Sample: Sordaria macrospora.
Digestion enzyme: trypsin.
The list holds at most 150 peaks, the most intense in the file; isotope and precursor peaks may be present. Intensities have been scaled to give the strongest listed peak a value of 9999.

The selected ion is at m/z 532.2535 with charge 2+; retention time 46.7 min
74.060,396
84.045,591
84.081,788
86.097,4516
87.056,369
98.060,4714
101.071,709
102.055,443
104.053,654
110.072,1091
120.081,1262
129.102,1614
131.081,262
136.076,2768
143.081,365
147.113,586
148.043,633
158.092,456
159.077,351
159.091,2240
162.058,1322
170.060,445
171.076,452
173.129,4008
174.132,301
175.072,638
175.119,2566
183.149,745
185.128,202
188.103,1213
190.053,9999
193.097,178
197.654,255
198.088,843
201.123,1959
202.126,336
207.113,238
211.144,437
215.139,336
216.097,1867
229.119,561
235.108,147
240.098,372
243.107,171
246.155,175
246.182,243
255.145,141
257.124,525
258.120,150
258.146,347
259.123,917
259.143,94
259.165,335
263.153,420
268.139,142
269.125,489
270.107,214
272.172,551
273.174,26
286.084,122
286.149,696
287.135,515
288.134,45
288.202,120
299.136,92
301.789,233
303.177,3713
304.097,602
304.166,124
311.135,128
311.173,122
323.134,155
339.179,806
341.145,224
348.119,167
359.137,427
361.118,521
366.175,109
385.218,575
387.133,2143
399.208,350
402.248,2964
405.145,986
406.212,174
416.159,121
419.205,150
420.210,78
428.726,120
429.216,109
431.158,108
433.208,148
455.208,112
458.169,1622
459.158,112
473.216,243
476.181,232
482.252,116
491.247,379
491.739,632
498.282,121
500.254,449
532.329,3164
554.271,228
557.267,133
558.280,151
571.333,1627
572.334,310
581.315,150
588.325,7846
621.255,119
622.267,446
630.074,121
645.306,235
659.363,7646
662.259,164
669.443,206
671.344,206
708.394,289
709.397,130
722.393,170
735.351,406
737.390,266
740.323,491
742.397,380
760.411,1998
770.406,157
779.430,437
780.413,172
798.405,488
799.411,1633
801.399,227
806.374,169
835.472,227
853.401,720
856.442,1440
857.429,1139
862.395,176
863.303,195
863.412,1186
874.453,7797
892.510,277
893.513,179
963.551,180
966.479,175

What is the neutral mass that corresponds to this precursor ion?
1062.492 Da; that is (m/z − 1.00728) times 2.

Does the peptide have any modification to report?
Yes, record acetylation on the N-terminus and oxidation on M1.

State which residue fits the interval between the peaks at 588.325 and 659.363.
Observed difference: 71.038. Matching residue: alanine (A). Residue mass: 71.037.

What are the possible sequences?
(ac)-M(ox)NTAWVGAR - 99%

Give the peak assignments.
[(74.060, "immonium T"), (87.056, "immonium N"), (104.053, "immonium M"), (158.092, "y1-NH3"), (159.091, "immonium W"), (162.058, "a1"), (175.119, "y1"), (188.103, "int. NT-CO"), (190.053, "b1"), (198.088, "int. NT-H2O"), (216.097, "int. NT"), (240.098, "b2-CH4SO"), (246.155, "y2"), (269.125, "int. NTA-H2O"), (286.084, "b2-H2O"), (286.149, "y3-NH3"), (287.135, "int. NTA"), (303.177, "y3"), (304.097, "b2"), (341.145, "b3-CH4SO"), (385.218, "y4-NH3"), (387.133, "b3-H2O"), (402.248, "y4"), (405.145, "b3"), (428.726, "y8-H2O^2"), (429.216, "y8-NH3^2"), (458.169, "b4-H2O"), (459.158, "b4-NH3"), (473.216, "int. NTAW"), (476.181, "b4"), (500.254, "p-CH4SO^2"), (588.325, "y5"), (659.363, "y6"), (662.259, "b5"), (742.397, "y7-H2O"), (760.411, "y7"), (856.442, "y8-H2O"), (857.429, "y8-NH3"), (874.453, "y8")]
Likely also present: WTSQQALAHPWLR [z=3] - b2 288.134, y2 288.202, y4 571.333, y5 708.394, y6 779.430, y7 892.510, y8 963.551